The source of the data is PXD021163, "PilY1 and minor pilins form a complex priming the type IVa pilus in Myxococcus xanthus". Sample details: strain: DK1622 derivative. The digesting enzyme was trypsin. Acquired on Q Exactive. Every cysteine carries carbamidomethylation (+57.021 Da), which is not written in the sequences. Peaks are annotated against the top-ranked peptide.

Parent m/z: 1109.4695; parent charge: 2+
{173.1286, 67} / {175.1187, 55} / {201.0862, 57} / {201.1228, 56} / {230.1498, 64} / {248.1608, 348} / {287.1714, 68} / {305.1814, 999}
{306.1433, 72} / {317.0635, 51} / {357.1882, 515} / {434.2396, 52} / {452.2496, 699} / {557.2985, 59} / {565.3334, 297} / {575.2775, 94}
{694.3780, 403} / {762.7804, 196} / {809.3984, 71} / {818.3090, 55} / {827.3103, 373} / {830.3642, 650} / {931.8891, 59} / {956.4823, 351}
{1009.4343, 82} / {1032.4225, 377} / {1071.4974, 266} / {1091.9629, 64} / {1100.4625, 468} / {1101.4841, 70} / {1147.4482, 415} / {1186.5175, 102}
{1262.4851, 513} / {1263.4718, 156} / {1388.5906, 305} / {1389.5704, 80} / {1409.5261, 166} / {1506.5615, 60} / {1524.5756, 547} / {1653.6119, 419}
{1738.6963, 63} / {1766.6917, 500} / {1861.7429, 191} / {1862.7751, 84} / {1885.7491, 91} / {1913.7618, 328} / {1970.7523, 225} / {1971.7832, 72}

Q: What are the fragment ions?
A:
m/z 248.1608: y2 +TK
m/z 305.1814: y3 +G
m/z 452.2496: y4 +F
m/z 565.3334: y5 +L
m/z 694.3780: y6 +E
m/z 809.3984: y7 +D
m/z 956.4823: y8 +F
m/z 1071.4974: y9 +D
m/z 1186.5175: y10 +D
m/z 1388.5906: y12 +SD
m/z 1861.7429: y17
m/z 1009.4343: y18 2+ +R
m/z 201.0862: b2 +AE
m/z 357.1882: b3 +R
m/z 830.3642: b8
m/z 1032.4225: b10 +SD
m/z 1147.4482: b11 +D
m/z 1262.4851: b12 +D
m/z 1409.5261: b13 +F
m/z 1524.5756: b14 +D
m/z 762.7804: b14 2+
m/z 1653.6119: b15 +E
m/z 827.3103: b15 2+
m/z 1766.6917: b16 +L
m/z 1913.7618: b17 +F
m/z 230.1498: y2-H2O
m/z 287.1714: y3-H2O
m/z 434.2396: y4-H2O
m/z 1506.5615: b14-H2O
m/z 818.3090: b15-H2O 2+
m/z 1738.6963: a16
m/z 1100.4625: p-H2O 2+
m/z 306.1433: int. FGT

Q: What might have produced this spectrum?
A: AERPSSSDSDDDFDELFGTK (prob. 99%)

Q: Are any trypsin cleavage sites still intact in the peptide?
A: It has none.

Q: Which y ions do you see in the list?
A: y2, y3, y4, y5, y6, y7, y8, y9, y10, y12, y17 and y18.

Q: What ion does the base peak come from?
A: m/z 305.1814 corresponds to y3, i.e. the last 3 residues (GTK), charge 1+.

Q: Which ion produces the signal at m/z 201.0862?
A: Peak at m/z 201.0862, assigned b2: the first 2 residues (AE), charge 1+.